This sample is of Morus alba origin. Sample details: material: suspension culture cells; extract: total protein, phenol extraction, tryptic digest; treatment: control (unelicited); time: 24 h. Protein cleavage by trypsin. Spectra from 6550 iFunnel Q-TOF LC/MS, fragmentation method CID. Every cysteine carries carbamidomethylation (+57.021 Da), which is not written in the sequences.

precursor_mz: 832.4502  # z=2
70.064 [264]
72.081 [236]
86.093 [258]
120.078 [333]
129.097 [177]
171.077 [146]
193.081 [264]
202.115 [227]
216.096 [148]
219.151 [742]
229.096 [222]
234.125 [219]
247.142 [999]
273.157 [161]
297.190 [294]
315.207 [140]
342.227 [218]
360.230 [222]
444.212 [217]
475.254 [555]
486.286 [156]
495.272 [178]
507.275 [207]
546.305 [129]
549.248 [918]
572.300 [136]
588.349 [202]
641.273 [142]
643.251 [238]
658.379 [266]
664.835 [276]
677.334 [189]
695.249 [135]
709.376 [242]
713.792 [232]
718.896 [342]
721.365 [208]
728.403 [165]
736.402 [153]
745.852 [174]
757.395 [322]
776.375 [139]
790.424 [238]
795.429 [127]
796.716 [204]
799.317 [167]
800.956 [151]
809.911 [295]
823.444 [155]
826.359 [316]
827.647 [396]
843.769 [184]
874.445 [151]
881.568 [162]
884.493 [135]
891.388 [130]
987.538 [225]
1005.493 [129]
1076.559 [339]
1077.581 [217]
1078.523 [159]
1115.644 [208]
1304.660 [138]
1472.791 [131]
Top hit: FVIDIANTLKPSTASS
Conf.: near certain
Mods: none | Molecular formula: C74H122N18O25 | Calculated mass: 1662.8829 Da | Mass error: +1.8 ppm | Explained intensity: 46% | Cleavages seen: 8 of 15 | Protein: mannitol dehydrogenase (L484_002334, W9R066) | Order not fixed by the main ion series: F1-V2, A6-T8, P11-A14
Labelled peaks: 70.064 is immonium P; 72.081 is immonium V; 86.093 is immonium L/I; 120.078 is immonium F; 193.081 is y2; 216.096 is int. NT; 219.151 is a2; 247.142 is b2; 360.230 is b3; 475.254 is b4; 549.248 is y6; 588.349 is b5; 677.334 is y7; 709.376 is y14++; 736.402 is b14++; 790.424 is y8; 823.444 is parent-H2O++; 874.445 is y9-NH3; 987.538 is b9; 1076.559 is y11; 1115.644 is b10; 1304.660 is y13